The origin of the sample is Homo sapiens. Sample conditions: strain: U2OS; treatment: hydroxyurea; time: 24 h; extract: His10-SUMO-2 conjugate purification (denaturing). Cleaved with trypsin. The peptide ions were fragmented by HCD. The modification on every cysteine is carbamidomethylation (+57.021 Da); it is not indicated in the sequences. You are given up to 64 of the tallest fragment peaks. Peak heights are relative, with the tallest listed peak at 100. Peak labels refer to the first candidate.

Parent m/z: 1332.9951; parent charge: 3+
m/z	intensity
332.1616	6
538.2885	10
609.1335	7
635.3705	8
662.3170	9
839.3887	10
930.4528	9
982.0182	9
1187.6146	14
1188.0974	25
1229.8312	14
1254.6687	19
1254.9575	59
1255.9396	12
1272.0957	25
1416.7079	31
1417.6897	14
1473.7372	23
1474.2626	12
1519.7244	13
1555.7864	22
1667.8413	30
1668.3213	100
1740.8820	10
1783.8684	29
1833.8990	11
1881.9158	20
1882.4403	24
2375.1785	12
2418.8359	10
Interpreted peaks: 538.2885 [y4] | 839.3887 [y6] | 982.0182 [y17^2+] | 2375.1785 [y21] | 1188.0974 [y21^2+] | 1473.7372 [y26^2+] | 1668.3213 [y29^2+] | 1783.8684 [y32^2+] | 1881.9158 [y34^2+] | 1254.9575 [y34^3+] | 332.1616 [b3] | 662.3170 [b7]
Sequences that fit:
  AYPVSGSPEYLTEDLPDSIQVGGRISPQ[Deamidated]TVWDYVEK (prob. 0.40)
  AYPVSGSPEYLTEDLPDSIQ[Deamidated]VGGRISPQTVWDYVEK (prob. 0.40)
  AYPVSGSPEYLTEDLPDSIQVGGRISPQTVWDYVEK isolated at M+1 (prob. 0.10)
Source protein: PHD finger protein 3 (PHF3, Q92576); Location: 1225-1260; Protein's organism: Homo sapiens